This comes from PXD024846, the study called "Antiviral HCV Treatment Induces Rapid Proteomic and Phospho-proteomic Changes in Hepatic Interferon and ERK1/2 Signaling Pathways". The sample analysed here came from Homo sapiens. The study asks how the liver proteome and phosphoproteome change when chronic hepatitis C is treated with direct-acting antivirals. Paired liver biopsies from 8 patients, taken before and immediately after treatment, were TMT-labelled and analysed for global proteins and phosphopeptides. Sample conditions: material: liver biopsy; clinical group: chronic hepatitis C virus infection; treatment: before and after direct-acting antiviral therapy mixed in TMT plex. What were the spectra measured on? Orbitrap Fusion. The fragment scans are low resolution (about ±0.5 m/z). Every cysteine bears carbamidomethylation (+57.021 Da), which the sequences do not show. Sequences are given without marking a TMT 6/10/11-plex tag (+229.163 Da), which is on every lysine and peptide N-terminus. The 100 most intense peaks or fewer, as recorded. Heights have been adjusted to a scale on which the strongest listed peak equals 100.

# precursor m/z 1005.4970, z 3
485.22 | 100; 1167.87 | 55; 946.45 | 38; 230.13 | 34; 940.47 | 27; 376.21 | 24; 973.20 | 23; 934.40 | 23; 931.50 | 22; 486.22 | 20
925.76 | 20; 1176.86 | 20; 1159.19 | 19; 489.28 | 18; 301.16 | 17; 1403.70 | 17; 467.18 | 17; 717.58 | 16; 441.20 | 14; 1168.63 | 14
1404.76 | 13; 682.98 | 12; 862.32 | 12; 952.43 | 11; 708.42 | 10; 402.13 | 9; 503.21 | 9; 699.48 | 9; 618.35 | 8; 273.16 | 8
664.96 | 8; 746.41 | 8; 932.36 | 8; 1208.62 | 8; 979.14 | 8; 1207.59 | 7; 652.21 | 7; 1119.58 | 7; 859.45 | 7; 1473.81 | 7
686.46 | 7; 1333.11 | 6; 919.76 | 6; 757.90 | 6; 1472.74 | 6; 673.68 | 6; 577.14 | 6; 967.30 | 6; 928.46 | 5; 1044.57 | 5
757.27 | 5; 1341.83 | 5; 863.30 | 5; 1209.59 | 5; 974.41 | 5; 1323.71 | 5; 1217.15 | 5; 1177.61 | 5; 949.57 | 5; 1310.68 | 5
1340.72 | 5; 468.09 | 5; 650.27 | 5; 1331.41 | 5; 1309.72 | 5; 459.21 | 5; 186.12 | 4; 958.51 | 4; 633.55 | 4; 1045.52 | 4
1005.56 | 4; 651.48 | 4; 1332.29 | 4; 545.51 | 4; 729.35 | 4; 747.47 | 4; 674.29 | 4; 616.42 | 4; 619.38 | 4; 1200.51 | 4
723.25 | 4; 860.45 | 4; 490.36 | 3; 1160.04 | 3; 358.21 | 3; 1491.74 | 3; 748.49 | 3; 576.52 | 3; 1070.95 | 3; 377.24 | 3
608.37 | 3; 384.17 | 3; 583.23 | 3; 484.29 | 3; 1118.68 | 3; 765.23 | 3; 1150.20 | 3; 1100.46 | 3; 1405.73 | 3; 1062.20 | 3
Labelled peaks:
- 273.16: a1
- 301.16: b1
- 358.21: y1-H2O
- 376.21: y1
- 377.24: y1 isotope
- 384.17: b2-H2O
- 402.13: b2
- 485.22: b3-H3PO4
- 486.22: b3-H3PO4 isotope
- 489.28: y2
- 490.36: y2 isotope
- 583.23: b3
- 616.42: b10-H3PO4++
- 618.35: y3
- 619.38: y3 isotope
- 674.29: b11-H3PO4++
- 729.35: y4-NH3
- 746.41: y4
- 747.47: y4 isotope
- 757.27: b12-H3PO4++
- 859.45: y5
- 860.45: y5 isotope
- 949.57: y15-H3PO4++
- 973.20: prec-H3PO4+++
- 1044.57: y7
- 1045.52: y7 isotope
- 1150.20: b19-H3PO4++
- 1159.19: y18-H2O++
- 1167.87: y18++
- 1207.59: y8
- 1403.70: y10
- 1404.76: y10 isotope
- 1472.74: y11-H3PO4
- 1473.81: y11-H3PO4 isotope
Best hit: ATT[Phospho]PPNQGRPDS[Phospho]PVYANLQELK
Conf.: 0.98
Monoisotopic mass: 3013.4717 Da
Precursor error: -0.8 ppm
Bonds covered: 12 of 21
Protein match: Rho GTPase-activating protein 12 (ARHGAP12, Q8IWW6)
Position in protein: 229-250
Stretches of unproven order: P5-S12, P13-V14, A16-N17